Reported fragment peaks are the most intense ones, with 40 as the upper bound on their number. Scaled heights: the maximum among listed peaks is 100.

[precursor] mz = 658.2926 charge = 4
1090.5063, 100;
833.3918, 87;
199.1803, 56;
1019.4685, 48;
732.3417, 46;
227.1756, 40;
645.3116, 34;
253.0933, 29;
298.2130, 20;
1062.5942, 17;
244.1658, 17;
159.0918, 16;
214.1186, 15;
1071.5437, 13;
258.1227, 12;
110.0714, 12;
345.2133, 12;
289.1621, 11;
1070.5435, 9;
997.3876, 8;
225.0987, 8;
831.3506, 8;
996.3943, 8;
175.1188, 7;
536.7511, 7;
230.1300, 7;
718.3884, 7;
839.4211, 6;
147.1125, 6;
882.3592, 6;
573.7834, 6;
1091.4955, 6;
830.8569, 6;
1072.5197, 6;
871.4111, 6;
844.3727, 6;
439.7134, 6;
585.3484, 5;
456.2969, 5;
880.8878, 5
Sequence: DDQYVPQC(cam)DDLGHFTPLQC(cam)HGK, 60%
Assigned peaks: 147.1125 (y1); 839.4211 (y7); 110.0714 (H immonium)
Probably mixed in: LIAWTSPQNMR [z=2] - 175.1188 (y1); 227.1756 (b2); 298.2130 (b3); 645.3116 (y5); 732.3417 (y6); 833.3918 (y7); 1019.4685 (y8); 1090.5063 (y9)

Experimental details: Taxon: Bos taurus. Proteolysis: trypsin. Peptides were fragmented with HCD and the spectra were recorded on Q Exactive HF.